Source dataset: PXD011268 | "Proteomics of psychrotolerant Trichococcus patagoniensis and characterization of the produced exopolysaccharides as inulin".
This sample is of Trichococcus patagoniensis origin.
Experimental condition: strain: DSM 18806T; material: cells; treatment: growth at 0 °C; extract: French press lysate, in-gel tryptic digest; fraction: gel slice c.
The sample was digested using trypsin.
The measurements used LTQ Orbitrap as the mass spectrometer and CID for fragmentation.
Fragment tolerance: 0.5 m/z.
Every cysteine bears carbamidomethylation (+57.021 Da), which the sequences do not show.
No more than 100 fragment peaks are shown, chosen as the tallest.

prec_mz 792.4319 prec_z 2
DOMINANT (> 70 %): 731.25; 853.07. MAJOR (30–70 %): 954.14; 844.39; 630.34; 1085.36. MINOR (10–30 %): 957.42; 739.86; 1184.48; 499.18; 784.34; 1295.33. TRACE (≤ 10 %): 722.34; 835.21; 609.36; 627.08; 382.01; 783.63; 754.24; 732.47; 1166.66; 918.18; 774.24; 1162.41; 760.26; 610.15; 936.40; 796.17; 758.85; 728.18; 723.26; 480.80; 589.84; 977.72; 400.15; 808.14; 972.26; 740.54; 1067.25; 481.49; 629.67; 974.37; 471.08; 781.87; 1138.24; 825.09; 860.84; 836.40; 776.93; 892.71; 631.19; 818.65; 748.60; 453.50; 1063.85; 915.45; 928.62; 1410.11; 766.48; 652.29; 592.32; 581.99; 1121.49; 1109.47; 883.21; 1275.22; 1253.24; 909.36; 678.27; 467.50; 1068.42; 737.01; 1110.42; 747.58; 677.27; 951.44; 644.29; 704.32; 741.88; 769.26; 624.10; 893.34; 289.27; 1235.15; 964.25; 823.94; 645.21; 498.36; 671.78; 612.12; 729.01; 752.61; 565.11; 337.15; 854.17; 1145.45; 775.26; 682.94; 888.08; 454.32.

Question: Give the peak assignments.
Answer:
630.34  y5
731.25  y6 +T
844.39  y7 +I
957.42  y8 +I
1085.36  y9 +Q
1184.48  y10 +V
499.18  b6
627.08  b7 +Q
1295.33  b13
382.01  b5-H2O
609.36  b7-H2O
722.34  b8-H2O
835.21  b9-H2O
936.40  b10-H2O
471.08  a6
784.34  precursor-NH3²⁺
631.19  y5 isotope

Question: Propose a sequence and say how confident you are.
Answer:
1. TGAGLVQIITPDENR (99%)